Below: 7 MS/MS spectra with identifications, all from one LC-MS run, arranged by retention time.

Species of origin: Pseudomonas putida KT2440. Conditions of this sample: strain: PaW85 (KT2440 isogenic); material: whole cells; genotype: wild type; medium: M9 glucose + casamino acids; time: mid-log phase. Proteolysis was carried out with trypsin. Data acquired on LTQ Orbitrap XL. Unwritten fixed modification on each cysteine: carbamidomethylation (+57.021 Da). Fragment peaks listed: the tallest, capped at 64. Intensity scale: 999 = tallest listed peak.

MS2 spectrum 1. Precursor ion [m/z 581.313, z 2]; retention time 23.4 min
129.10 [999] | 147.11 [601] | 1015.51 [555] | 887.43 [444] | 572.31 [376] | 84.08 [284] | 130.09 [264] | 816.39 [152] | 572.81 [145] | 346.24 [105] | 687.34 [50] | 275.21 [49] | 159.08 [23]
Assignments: 147.11 [y1 +K] | 275.21 [y2 +K] | 346.24 [y3 +A] | 159.08 [b2 +AS] | 572.31 [b6] | 687.34 [b7 +D] | 816.39 [b8 +E] | 887.43 [b9 +A] | 1015.51 [b10 +K] | 129.10 [y1-H2O] | 130.09 [y1-NH3] | 572.81 [parent-NH3++] | 84.08 [immonium K-NH3]
Candidate: ASASVRDEAKK (very strong)
Molecular formula: C47H84N16O18; Share of listed intensity explained: 100%; Taxon: Pseudomonas putida; Observed mass: 1160.611 Da

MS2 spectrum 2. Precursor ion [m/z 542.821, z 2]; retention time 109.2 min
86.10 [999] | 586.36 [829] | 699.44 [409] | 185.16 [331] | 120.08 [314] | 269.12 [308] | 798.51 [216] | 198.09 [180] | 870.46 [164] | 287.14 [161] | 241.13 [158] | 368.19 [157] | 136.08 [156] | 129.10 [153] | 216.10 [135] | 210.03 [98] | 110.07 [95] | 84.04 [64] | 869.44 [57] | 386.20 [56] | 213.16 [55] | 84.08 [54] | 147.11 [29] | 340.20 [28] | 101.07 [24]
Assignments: 147.11 [y1 +K] | 586.36 [y6] | 699.44 [y7 +I] | 798.51 [y8 +V] | 216.10 [b3 +GGT] | 287.14 [b4 +A] | 386.20 [b5 +V] | 129.10 [y1-H2O] | 198.09 [b3-H2O] | 269.12 [b4-H2O] | 368.19 [b5-H2O] | 185.16 [int. VI-CO] | 213.16 [int. VI] | 84.08 [immonium K-NH3] | 86.10 [immonium L/I]
Candidate: GGTAVIPGLATK (strong)
Molecular formula: C48H85N13O15; Share of listed intensity explained: 78%; Taxon: Pseudomonas putida; Observed mass: 1083.627 Da

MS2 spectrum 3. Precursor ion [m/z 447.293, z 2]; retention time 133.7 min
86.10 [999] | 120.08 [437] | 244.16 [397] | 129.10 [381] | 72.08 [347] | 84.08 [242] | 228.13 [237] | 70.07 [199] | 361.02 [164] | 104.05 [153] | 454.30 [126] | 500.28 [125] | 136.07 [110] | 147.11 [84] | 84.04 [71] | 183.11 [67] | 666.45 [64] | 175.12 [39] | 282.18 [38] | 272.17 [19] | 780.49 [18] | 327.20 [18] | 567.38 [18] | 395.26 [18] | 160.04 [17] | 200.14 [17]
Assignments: 147.11 [y1 +K] | 244.16 [y2 +P] | 454.30 [y4 +PI] | 567.38 [y5 +L] | 666.45 [y6 +V] | 780.49 [y7 +N] | 228.13 [b2 +LN] | 327.20 [b3 +V] | 129.10 [y1-H2O] | 200.14 [a2] | 70.07 [immonium P] | 72.08 [immonium V] | 84.08 [immonium K-NH3] | 86.10 [immonium L/I]
Candidate: LNVLPIPK (very strong)
Molecular formula: C43H76N10O10; Share of listed intensity explained: 71%; Taxon: Pseudomonas putida; Observed mass: 892.571 Da

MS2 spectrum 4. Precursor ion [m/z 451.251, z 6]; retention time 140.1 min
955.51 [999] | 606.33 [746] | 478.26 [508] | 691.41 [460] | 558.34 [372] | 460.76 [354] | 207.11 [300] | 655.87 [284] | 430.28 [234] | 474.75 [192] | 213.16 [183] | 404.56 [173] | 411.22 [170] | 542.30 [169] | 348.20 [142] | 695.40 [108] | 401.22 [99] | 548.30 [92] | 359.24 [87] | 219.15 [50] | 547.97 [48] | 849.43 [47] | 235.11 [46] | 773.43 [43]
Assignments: 359.24 [y3 +ALR] | 430.28 [y4 +A] | 558.34 [y5 +Q] | 695.40 [y6 +H] | 348.20 [y6++] | 955.51 [y8 +PY] | 478.26 [y8++] | 542.30 [y9++ +K] | 606.33 [y11++ +GA] | 404.56 [y11+++] | 655.87 [y12++ +V] | 547.97 [y15+++ +PSF] | 213.16 [b2 +VI] | 401.22 [b7++] | 474.75 [b8++ +F] | 207.11 [int. SF-CO] | 235.11 [int. SF] | 548.30 [y15+++ isotope]
Candidate: VINIHHSFLPSFVGAKPYHQAALR (very strong)
Molecular formula: C127H192N36O30; Share of listed intensity explained: 81%; Taxon: Pseudomonas putida; Observed mass: 2701.462 Da

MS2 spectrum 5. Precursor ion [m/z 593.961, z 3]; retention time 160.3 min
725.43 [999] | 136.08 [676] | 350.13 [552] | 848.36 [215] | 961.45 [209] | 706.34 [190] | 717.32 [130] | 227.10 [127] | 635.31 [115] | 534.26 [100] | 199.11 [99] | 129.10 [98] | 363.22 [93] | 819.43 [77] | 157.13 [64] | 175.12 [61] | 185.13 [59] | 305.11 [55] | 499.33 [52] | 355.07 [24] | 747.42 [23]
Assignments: 175.12 [y1 +R] | 534.26 [y5] | 635.31 [y6 +T] | 706.34 [y7 +A] | 819.43 [y8 +I] | 717.32 [b6] | 848.36 [b7 +M] | 961.45 [b8 +I] | 157.13 [int. IA-CO] | 185.13 [int. IA] | 136.08 [immonium Y]
Candidate: HSLTDYMIIATGTSNR (strong)
Molecular formula: C75H122N22O26S; Share of listed intensity explained: 47%; Taxon: Pseudomonas putida; Observed mass: 1778.861 Da

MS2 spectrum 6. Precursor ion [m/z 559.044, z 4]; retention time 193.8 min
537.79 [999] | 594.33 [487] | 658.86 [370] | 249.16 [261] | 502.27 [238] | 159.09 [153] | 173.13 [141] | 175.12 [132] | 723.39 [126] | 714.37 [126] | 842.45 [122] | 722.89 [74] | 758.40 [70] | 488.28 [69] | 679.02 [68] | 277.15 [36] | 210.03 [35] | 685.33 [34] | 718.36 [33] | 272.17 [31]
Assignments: 175.12 [y1 +R] | 272.17 [y2 +P] | 502.27 [y8++] | 537.79 [y9++ +A] | 594.33 [y10++ +I] | 658.86 [y11++ +E] | 722.89 [y12++ +Q] | 758.40 [y13++ +A] | 842.45 [y15++ +PA] | 277.15 [b2 +YL] | 718.36 [b6] | 714.37 [y12-NH3++] | 249.16 [a2] | 159.09 [immonium W] | 723.39 [y12++ isotope]
Candidate: YLWSPAAQEIAANNYLRPR (very strong)
Molecular formula: C102H153N29O28; Share of listed intensity explained: 90%; Taxon: Pseudomonas putida; Observed mass: 2232.147 Da

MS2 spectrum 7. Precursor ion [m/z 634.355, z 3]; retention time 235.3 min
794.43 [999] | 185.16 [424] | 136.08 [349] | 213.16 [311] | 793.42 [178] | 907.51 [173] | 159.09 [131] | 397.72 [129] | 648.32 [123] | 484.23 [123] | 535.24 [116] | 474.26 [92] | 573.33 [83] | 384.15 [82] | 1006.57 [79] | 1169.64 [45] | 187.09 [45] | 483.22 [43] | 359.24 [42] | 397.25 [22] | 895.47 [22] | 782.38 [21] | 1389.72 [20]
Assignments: 397.25 [y3 +HIK] | 794.43 [y6 +PNW] | 397.72 [y6++] | 907.51 [y7 +I] | 1006.57 [y8 +V] | 1169.64 [y9 +Y] | 1389.72 [y11 +GY] | 213.16 [b2 +VL] | 895.47 [b7] | 185.16 [a2] | 384.15 [int. GYY] | 483.22 [int. GYYV] | 535.24 [int. PNWH] | 648.32 [int. PNWHI] | 136.08 [immonium Y] | 159.09 [immonium W]
Candidate: VLLWGYYVIPNWHIK (very strong)
Molecular formula: C97H137N21O19; Share of listed intensity explained: 84%; Taxon: Pseudomonas putida; Observed mass: 1900.043 Da